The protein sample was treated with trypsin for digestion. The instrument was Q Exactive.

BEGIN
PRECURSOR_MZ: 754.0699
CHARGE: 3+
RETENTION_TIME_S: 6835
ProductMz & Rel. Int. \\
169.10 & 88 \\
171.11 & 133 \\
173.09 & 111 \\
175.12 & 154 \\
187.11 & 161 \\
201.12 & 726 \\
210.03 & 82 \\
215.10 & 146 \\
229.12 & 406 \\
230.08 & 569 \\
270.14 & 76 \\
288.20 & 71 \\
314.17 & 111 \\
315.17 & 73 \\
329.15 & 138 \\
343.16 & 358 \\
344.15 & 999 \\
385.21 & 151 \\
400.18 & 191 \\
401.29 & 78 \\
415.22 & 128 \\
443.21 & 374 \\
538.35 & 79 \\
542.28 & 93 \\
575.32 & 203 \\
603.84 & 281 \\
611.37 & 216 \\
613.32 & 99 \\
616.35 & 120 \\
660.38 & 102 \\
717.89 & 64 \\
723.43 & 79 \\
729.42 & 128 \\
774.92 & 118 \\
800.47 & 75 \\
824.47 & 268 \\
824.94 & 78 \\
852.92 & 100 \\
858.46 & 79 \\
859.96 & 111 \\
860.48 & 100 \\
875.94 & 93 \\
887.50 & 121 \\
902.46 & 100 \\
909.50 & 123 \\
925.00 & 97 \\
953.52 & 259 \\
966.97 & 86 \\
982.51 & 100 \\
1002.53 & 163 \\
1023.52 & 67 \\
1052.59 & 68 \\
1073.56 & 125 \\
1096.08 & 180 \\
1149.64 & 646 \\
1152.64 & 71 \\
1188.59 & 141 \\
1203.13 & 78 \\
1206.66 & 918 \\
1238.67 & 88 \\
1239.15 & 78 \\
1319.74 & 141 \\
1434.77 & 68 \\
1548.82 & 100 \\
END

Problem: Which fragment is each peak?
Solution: 175.12 = y1 +R | 288.20 = y2 +L | 401.29 = y3 +L | 538.35 = y4 +H | 723.43 = y6 +NA | 824.47 = y7 +T | 953.52 = y8 +E | 1052.59 = y9 +V | 1149.64 = y10 +P | 575.32 = y10(2+) | 1206.66 = y11 +G | 603.84 = y11(2+) | 1319.74 = y12 +L | 660.38 = y12(2+) | 1434.77 = y13 +D | 717.89 = y13(2+) | 1548.82 = y14 +N | 774.92 = y14(2+) | 859.96 = y16(2+) +AV | 909.50 = y17(2+) +V | 229.12 = b2 +DI | 344.15 = b3 +D | 443.21 = b4 +V | 542.28 = b5 +V | 613.32 = b6 +A | 201.12 = a2 | 415.22 = a4 | 171.11 = internal-VA | 187.11 = internal-DV-CO | 215.10 = internal-DV | 230.08 = internal-ND | 314.17 = internal-DVV | 329.15 = internal-VND | 343.16 = internal-NDL | 385.21 = internal-DVVA | 400.18 = internal-AVND

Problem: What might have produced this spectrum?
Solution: DIDVVAVNDLGPVETNAHLLR, 99%

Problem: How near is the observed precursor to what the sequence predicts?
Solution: Expected m/z 754.0692; deviation +0.9 ppm.

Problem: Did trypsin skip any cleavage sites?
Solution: Missed cleavages: none.